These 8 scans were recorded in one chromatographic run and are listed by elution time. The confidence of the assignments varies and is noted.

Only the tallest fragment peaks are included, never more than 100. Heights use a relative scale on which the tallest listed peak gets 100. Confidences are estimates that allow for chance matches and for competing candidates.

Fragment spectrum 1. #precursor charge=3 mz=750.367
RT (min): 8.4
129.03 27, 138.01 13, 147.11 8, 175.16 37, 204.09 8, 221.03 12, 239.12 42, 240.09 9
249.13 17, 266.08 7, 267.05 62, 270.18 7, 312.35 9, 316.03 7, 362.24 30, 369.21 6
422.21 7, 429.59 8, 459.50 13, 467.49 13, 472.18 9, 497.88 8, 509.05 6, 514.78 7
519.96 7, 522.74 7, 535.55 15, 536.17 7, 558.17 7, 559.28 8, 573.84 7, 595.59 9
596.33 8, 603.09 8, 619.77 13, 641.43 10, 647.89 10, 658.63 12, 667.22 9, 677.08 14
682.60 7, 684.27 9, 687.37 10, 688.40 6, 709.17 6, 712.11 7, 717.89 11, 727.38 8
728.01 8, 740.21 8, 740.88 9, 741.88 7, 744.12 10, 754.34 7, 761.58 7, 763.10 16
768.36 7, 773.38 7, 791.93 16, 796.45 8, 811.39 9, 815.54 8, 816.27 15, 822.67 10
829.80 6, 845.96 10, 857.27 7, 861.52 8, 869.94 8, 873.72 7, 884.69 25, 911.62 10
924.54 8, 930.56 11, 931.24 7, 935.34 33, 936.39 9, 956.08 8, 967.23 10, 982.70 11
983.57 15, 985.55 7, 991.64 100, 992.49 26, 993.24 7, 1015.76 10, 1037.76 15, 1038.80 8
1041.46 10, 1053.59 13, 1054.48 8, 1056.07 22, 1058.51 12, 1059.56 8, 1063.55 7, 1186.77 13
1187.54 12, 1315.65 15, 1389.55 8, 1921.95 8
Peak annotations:
ion	m/z
y(1) +R	175.16
y(2) +H	312.35
y(3) +F	459.50
y(4) +V	558.17
y(5) +E	687.37
y(6) +K	815.54
y(7) +D	930.56
y(8) +Q	1058.51
y(9) +K	1186.77
y(10) +E	1315.65
y(10)^2	658.63
y(14)^2	884.69
y(15)^2 +T	935.34
y(16)^2 +L	991.64
y(17)^2 +E	1056.07
b(2) +HE	267.05
b(6)	667.22
b(7) +E	796.45
b(8)^2 +H	467.49
b(14)^2	845.96
b(17)^2 +VFH	1037.76
y(8)-NH3	1041.46
y(16)-H2O^2	982.70
b(2)-H2O	249.13
b(3)-H2O	362.24
a(2)	239.12
a(7)	768.36
p-H2O^3	744.12
y(8)+i	1059.56
Likeliest peptide: HELTADEHEKQDKEVFHR selected as M+1 - 0.99
PTMs: none | Bonds covered: 16 of 17 | Precursor neutral mass: 2248.079 Da (M+1 peak) | Order not fixed by the main ion series: A5-D6

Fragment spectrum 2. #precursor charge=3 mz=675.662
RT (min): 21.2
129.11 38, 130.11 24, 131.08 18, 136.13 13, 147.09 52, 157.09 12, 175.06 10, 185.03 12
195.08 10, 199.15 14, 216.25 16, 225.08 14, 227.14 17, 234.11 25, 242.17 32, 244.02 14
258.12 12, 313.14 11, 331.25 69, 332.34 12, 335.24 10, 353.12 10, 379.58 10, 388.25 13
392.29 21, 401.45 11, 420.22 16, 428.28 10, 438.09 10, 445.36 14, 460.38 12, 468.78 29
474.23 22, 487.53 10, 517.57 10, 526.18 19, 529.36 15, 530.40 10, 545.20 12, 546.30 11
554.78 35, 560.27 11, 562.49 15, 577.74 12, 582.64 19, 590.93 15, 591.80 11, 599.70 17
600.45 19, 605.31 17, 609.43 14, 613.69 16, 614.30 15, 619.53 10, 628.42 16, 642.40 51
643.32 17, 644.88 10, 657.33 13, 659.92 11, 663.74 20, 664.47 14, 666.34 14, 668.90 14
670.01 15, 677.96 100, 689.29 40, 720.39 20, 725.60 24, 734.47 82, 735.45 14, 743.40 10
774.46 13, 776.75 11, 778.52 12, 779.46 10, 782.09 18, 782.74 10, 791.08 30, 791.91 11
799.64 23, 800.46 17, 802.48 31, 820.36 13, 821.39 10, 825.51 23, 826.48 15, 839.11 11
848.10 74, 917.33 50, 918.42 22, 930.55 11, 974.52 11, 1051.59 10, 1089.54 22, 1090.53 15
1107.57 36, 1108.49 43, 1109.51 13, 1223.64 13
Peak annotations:
ion	m/z
y(1) +K	147.09
y(2) +S	234.11
y(3) +P	331.25
y(4) +N	445.36
y(8)	799.64
y(9)^2 +H	468.78
y(10) +D	1051.59
y(11) +G	1108.49
y(11)^2	554.78
y(12) +N[Deamidated]	1223.64
y(15)^2 +SQL	776.75
b(2) +SR	244.02
b(4) +DD	474.23
b(6) +SQ	689.29
b(7) +L	802.48
b(8) +N[Deamidated]	917.33
b(9) +G	974.52
b(10) +D	1089.54
b(10)^2	545.20
b(11)^2 +H	613.69
b(12)^2 +G	642.40
b(13)^2 +A	677.96
b(14)^2 +L	734.47
b(15)^2 +L	791.08
b(16)^2 +N	848.10
y(1)-H2O	129.11
b(2)-NH3	227.14
a(2) or y(2)-H2O	216.25
y(9)^3 or y(3)-H2O	313.14
y(13)^2 or b(13)-H2O^2	668.90
b(8)+i	918.42
b(10)+i	1090.53
y(11)+i	1109.51
Likeliest peptide: SRDDSQLN[Deamidated]GDHGALLNPSK - 0.99
PTMs: deamidation on N8 | Bonds covered: 15 of 18 | Organism: Sus scrofa | Precursor neutral mass: 2023.964 Da | Order not fixed by the main ion series: S1-R2, S5-Q6

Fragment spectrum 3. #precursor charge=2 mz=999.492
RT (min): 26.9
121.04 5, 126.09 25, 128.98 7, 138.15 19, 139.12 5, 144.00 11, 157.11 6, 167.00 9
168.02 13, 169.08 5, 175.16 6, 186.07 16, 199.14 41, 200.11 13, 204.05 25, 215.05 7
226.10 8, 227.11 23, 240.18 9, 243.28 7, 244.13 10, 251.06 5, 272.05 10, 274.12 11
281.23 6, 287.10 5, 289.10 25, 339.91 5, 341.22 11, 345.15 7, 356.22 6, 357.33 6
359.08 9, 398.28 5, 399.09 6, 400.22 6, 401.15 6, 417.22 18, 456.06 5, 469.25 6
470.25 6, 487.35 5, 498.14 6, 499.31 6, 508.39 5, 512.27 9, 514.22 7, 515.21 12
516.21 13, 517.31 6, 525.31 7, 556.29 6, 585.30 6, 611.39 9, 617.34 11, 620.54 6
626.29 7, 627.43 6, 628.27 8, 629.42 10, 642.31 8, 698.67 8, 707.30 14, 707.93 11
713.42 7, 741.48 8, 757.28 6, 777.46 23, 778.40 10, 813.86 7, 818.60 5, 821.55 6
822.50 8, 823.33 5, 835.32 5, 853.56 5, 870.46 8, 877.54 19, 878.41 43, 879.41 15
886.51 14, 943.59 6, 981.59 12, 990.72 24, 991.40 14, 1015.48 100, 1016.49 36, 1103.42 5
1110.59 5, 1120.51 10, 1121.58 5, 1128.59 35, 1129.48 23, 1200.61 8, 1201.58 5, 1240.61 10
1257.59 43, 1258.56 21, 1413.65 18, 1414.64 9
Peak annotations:
ion	m/z
y(1) +R	175.16
y(3) +GG	289.10
y(4) +Q	417.22
y(5) +V	516.21
y(6) +T	617.34
y(7) +C[Carbamidomethyl]	777.46
y(8) +T	878.41
y(9) +H	1015.48
y(9)^2	508.39
y(10) +I	1128.59
y(11) +E	1257.59
y(11)^2	629.42
y(13) +GV	1413.65
y(13)^2	707.30
y(16)^2 +END	886.51
b(2) +LI	227.11
b(3) +E	356.22
b(4) +N	470.25
b(5) +D	585.30
b(6) +G	642.31
b(7) +V	741.48
b(8) +E	870.46
b(10) +IH	1120.51
b(11)^2 +T	611.39
y(1)-H2O	157.11
y(2)-NH3	215.05
y(3)-NH3	272.05
y(10)-H2O	1110.59
y(11)-NH3	1240.61
y(16)-H2O^2	877.54
a(2)	199.14
a(7)	713.42
p-H2O^2	990.72
y(5)+i	517.31
y(7)+i	778.40
y(8)+i	879.41
y(9)+i	1016.49
b(10)+i	1121.58
y(10)+i	1129.48
y(11)+i	1258.56
y(13)+i	1414.64
Likeliest peptide: LIENDGVEIHTC[Carbamidomethyl]TVQGGR - 0.99
PTMs: carbamidomethylation on C12 | Bonds covered: 15 of 17 | Organism: Sus scrofa | Precursor neutral mass: 1996.969 Da | Order not fixed by the main ion series: none

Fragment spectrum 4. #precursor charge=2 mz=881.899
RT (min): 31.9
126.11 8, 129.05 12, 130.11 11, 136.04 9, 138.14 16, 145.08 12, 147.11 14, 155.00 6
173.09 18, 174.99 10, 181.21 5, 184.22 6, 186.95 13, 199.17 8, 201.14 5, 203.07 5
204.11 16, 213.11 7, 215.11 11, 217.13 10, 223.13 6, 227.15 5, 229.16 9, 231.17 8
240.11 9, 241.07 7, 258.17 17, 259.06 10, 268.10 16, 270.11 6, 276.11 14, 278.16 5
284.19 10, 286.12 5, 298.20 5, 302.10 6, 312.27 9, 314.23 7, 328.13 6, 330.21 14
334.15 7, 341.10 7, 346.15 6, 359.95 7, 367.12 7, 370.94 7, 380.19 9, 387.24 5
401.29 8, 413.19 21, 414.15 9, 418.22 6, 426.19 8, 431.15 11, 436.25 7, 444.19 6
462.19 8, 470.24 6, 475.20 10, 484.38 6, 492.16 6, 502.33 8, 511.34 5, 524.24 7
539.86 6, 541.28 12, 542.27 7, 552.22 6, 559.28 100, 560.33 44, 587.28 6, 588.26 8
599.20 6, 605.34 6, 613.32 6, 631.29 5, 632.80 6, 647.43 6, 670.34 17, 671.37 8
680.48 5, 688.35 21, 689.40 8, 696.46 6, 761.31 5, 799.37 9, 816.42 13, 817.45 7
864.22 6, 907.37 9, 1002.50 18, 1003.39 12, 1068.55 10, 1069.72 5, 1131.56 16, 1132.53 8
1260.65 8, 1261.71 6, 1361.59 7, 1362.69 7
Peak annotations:
ion	m/z
y(1) +K	147.11
y(2) +E	276.11
y(4) +GE	462.19
y(5) +P	559.28
y(6) +E	688.35
y(7) +Q	816.42
y(8) +W	1002.50
y(9) +E	1131.56
y(10) +E	1260.65
y(11) +T	1361.59
b(2) +AT	173.09
b(3) +L	286.12
b(4) +D	401.29
b(5) +T	502.33
b(6) +E	631.29
y(1)-H2O	129.05
y(3)-H2O	387.24
y(4)-H2O	444.19
y(5)-H2O	541.28
y(6)-H2O	670.34
y(7)-NH3	799.37
b(2)-H2O	155.00
b(3)-H2O	268.10
b(5)-H2O	484.38
b(6)-H2O	613.32
a(2)	145.08
a(3) or y(2)-H2O	258.17
y(5)+i	560.33
y(6)-H2O+i	671.37
y(6)+i	689.40
y(7)+i	817.45
y(8)+i	1003.39
y(9)+i	1132.53
y(10)+i	1261.71
y(11)+i	1362.69
Likeliest peptide: ATLDTEEWQEPGEEK selected as M+1 - 0.99
PTMs: none | Bonds covered: 12 of 14 | Organism: Sus scrofa | Precursor neutral mass: 1761.783 Da (M+1 peak) | Order not fixed by the main ion series: A1-T2, G12-E13

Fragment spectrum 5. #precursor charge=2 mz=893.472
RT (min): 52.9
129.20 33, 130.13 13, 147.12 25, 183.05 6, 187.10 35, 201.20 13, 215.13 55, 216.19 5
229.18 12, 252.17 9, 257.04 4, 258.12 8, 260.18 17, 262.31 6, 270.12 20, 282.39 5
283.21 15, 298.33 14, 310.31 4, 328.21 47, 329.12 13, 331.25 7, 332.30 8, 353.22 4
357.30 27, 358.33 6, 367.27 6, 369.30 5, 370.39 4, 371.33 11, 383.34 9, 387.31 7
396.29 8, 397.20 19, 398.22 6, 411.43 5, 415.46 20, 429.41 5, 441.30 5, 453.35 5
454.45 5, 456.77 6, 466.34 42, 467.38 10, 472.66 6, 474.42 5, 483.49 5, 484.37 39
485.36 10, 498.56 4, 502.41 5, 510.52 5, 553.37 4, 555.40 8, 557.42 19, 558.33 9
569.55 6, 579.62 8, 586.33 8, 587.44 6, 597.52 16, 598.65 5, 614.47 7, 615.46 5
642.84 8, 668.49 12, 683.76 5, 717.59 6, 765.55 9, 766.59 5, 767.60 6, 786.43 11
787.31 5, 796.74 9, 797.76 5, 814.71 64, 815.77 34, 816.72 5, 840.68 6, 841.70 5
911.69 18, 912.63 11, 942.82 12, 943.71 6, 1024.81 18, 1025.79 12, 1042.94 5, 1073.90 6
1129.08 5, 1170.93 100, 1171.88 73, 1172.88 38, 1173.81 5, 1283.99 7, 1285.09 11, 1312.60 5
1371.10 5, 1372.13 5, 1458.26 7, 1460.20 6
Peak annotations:
ion	m/z
y(1) +K	147.12
y(2) +I	260.18
y(3) +A	331.25
y(5) +PE	557.42
y(6) +C[Carbamidomethyl]	717.59
y(7) +P	814.71
y(10) +PMK	1170.93
y(11)^2 +L	642.84
b(2) +DV	215.13
b(3) +L	328.21
b(4) +S	415.46
b(5) +S	502.41
y(1)-H2O	129.20
b(3)-H2O	310.31
b(4)-H2O	397.20
b(5)-H2O	484.37
b(6)-H2O	597.52
a(2)	187.10
a(4)	387.31
a(5)	474.42
b(4)-H2O+i	398.22
b(5)-H2O+i	485.36
y(5)+i	558.33
b(6)-H2O+i	598.65
y(7)+i	815.77
y(10)+i	1171.88
Likeliest peptide: DVLSSLPMKPC[Carbamidomethyl]PEAIK selected as M+1 - 0.99
PTMs: carbamidomethylation on C11 | Bonds covered: 11 of 15 | Precursor neutral mass: 1784.929 Da (M+1 peak) | Order not fixed by the main ion series: D1-V2, P7-K9, P12-E13

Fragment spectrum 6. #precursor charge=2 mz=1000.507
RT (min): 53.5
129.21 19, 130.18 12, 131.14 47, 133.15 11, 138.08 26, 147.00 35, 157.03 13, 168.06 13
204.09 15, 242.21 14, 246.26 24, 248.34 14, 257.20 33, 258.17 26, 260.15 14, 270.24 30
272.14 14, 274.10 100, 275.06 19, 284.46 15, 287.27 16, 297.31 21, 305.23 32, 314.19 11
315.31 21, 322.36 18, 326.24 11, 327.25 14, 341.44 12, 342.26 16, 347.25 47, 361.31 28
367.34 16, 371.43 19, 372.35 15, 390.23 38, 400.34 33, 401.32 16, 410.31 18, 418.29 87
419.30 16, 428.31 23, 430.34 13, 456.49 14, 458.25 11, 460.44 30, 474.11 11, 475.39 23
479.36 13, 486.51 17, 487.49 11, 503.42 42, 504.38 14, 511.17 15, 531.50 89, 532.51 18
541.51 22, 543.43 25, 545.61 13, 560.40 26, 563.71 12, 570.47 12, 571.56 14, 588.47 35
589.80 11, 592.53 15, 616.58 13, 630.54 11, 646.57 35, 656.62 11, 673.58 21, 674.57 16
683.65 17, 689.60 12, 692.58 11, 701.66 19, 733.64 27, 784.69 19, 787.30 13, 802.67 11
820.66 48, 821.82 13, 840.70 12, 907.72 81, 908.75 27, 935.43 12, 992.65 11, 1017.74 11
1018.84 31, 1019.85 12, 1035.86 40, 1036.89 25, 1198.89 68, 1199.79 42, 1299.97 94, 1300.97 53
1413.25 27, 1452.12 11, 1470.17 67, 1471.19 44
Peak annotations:
ion	m/z
y(1) +K	147.00
y(3) +SI	347.25
y(4) +L	460.44
y(6) +N[Deamidated]A	646.57
y(7) +S	733.64
y(8) +S	820.66
y(9) +S	907.72
y(10) +Q	1035.86
y(11) +Y	1198.89
y(12) +T	1299.97
y(14) +GL	1470.17
b(2) +LC[Carbamidomethyl]	274.10
b(3) +S	361.31
b(4) +G	418.29
b(6) +IG	588.47
b(7) +L	701.66
b(8) +T	802.67
y(1)-H2O	129.21
y(10)-H2O	1017.74
b(4)-H2O	400.34
b(6)-H2O	570.47
b(7)-H2O	683.65
b(8)-H2O	784.69
a(2)	246.26
a(5)	503.42
a(6)	560.40
a(7)	673.58
y(5) or b(5)	531.50
b(4)+i	419.30
y(8)+i	821.82
y(9)+i	908.75
y(10)+i	1036.89
y(11)+i	1199.79
y(12)+i	1300.97
y(14)+i	1471.19
Likeliest peptide: LC[Carbamidomethyl]SGIGLTYQSSSN[Deamidated]ALSIK - 0.95
PTMs: carbamidomethylation on C2 and deamidation on N14 | Bonds covered: 15 of 18 | Precursor neutral mass: 1998.999 Da | Order not fixed by the main ion series: L1-C2, N14-A15, S17-I18

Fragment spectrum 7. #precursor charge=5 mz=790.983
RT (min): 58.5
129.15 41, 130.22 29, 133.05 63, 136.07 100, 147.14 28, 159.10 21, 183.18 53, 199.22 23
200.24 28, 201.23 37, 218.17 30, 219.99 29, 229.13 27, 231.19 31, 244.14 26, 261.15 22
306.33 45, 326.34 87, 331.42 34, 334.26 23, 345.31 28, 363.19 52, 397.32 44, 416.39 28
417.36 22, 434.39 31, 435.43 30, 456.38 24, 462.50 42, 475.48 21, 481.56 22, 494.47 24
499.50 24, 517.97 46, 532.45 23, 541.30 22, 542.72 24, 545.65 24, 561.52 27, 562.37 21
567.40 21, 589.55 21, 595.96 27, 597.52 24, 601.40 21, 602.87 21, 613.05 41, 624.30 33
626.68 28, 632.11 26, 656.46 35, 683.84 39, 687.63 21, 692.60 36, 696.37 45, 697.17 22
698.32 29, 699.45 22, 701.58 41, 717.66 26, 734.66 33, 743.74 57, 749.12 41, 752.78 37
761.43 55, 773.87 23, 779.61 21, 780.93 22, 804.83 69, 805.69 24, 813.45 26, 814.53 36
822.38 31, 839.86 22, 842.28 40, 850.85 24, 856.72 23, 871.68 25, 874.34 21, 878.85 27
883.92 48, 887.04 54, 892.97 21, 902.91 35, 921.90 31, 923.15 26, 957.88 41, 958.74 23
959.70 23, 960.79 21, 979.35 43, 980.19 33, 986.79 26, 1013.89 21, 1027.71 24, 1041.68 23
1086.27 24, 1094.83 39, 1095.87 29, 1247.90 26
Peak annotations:
ion	m/z
y(1) +K	147.14
y(2) +A	218.17
y(3) +L	331.42
y(6) +PLD	656.46
y(7) +S	743.74
y(8) +I	856.72
y(9) +T	957.88
y(10) +H	1094.83
y(17)^2	921.90
y(18)^2 +D	979.35
b(3) +C[Carbamidomethyl]SD	363.19
b(4) +A	434.39
b(8)	822.38
b(13)^2	692.60
b(14)^2 +L	749.12
b(16)^2 +EG	842.28
b(3)-H2O	345.31
b(4)-H2O	416.39
immonium Y	136.07
y(9)+i	958.74
y(10)+i	1095.87
Likeliest peptide: C[Carbamidomethyl]SDAAGYPHATHDLEGTPLDAYSIQGQHTISPLDLAK selected as M+1 - 0.90
PTMs: carbamidomethylation on C1 | Bonds covered: 16 of 36 | Organism: Sus scrofa | Precursor neutral mass: 3949.879 Da (M+1 peak) | Order not fixed by the main ion series: C1-D3, A5-P8, H9-D13, E15-G16, T17-L19, A21-Q27, P32-D34

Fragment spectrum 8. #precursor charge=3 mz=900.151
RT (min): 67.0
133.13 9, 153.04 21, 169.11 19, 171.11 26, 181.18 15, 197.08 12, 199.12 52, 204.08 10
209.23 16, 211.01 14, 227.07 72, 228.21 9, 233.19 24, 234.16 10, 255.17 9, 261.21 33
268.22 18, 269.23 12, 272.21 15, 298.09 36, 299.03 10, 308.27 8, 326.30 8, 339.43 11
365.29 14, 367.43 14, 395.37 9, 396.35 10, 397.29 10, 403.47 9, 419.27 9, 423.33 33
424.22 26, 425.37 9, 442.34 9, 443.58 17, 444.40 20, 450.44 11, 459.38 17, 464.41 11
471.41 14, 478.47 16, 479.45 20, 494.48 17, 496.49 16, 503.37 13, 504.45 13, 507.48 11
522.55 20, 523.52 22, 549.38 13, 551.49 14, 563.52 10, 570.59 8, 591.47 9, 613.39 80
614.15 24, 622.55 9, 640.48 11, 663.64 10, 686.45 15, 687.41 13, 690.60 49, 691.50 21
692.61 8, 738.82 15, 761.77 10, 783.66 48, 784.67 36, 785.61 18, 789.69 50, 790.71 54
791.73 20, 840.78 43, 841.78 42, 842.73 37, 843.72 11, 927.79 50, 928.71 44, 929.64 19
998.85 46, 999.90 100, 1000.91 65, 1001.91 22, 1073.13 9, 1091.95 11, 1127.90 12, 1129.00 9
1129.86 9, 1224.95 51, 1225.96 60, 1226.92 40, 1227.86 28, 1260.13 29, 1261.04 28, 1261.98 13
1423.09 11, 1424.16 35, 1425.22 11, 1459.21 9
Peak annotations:
ion	m/z
y(3) +MPR	403.47
y(6) +PSV	686.45
y(7) +P	783.66
y(8) +G	840.78
y(9) +S	927.79
y(10) +A	998.85
y(11) +E	1127.90
y(12) +P	1224.95
y(13)^2 +T	663.64
y(14) +P	1423.09
b(3) +VPE	326.30
b(4) +P	423.33
b(5) +V	522.55
b(7) +PA	690.60
b(8) +V	789.69
b(5)-H2O	504.45
b(7)+i	691.50
y(11)+i	1129.00
Likeliest peptide: VPEPVPAVP[Oxidation]LPYPTPEASGPPSVMPR selected as M+1 - 0.25 or VPEPVPAVPLP[Oxidation]YPTPEASGPPSVMPR selected as M+1 - 0.05 or VPEPVPAVPLPYP[Oxidation]TPEASGPPSVMPR selected as M+1 - 0.05
Precursor neutral mass: 2697.431 Da (M+1 peak)

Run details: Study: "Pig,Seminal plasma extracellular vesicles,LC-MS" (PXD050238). Sample from Sus scrofa domesticus. Sample details: strain: Yorkshire; material: seminal plasma extracellular vesicles; extract: ultracentrifugation-isolated vesicles, urea lysis, FASP trypsin digest. Protease for the digest: trypsin. The measurements used Orbitrap Fusion as the mass spectrometer and HCD for fragmentation. Fragment tolerance: 0.5 m/z.